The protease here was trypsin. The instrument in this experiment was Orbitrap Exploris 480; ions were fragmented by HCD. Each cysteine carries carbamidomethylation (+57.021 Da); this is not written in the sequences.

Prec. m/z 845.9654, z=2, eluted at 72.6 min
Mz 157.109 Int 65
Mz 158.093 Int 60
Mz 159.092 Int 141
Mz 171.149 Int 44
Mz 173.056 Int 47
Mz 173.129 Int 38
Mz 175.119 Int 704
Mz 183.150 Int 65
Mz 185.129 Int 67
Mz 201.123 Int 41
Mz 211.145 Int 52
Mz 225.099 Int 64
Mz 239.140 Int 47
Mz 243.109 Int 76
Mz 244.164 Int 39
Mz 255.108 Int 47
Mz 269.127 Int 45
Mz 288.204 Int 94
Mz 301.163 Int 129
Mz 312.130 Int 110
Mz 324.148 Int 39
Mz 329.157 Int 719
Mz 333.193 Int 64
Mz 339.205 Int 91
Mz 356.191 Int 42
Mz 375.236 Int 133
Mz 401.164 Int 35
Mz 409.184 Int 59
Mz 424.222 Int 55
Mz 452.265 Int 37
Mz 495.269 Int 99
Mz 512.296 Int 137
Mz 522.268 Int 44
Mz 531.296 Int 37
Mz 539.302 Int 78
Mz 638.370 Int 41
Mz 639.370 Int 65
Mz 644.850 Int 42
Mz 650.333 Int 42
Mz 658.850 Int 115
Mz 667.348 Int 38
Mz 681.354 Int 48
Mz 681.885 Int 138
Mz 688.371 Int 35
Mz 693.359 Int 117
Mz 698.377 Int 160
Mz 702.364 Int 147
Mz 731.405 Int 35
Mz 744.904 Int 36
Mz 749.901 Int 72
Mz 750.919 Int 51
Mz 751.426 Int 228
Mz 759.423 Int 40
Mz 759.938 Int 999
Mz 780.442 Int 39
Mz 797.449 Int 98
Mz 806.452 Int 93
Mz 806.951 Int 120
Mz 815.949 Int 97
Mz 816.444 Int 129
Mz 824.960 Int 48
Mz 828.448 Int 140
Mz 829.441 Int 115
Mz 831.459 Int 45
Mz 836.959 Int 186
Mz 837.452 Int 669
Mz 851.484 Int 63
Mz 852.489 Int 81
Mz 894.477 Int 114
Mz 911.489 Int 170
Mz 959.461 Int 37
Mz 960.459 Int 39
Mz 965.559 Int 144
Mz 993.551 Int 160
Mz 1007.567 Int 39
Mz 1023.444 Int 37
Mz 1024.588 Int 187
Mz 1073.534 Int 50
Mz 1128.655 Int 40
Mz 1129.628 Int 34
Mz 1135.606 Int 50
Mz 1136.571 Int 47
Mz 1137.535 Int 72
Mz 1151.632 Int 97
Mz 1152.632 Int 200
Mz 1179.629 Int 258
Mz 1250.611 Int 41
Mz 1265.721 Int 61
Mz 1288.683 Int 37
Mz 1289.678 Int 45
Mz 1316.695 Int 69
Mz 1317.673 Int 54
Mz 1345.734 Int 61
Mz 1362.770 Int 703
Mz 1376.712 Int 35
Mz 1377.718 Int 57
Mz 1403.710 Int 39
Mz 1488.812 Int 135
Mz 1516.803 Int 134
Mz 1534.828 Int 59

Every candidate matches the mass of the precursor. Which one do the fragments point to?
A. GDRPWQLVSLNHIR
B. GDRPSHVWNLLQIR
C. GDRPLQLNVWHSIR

Answer: C

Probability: 99%
Marked peaks: 175.119 y1 +R, 288.204 y2 +I, 375.236 y3 +S, 512.296 y4 +H, 698.377 y5 +W, 797.449 y6 +V, 911.489 y7 +N, 1152.632 y9 +QL, 1265.721 y10 +L, 1362.770 y11 +P, 681.885 y11(2+), 759.938 y12(2+) +R, 173.056 b2 +GD, 329.157 b3 +R, 539.302 b5 +PL, 667.348 b6 +Q, 780.442 b7 +L, 894.477 b8 +N, 993.551 b9 +V, 1179.629 b10 +W, 1316.695 b11 +H, 658.850 b11(2+), 1403.710 b12 +S, 702.364 b12(2+), 1516.803 b13 +I, 157.109 y1-H2O, 158.093 y1-NH3, 495.269 y4-NH3, 681.354 y5-NH3, 1135.606 y9-NH3, 1345.734 y11-NH3, 751.426 y12-NH3(2+), 312.130 b3-NH3, 409.184 b4-NH3, 522.268 b5-NH3, 650.333 b6-NH3, 693.359 b12-H2O(2+), 749.901 b13-H2O(2+), 301.163 a3, 965.559 a9, 1151.632 a10, 1488.812 a13, 836.959 parent-H2O(2+), 837.452 parent-NH3(2+), 173.129 int(SI-CO), 183.150 int(PL-CO), 201.123 int(SI), 211.145 int(PL), 225.099 int(HS), 324.148 int(WH), 339.205 int(PLQ), 356.191 int(QLN), 159.092 imm. W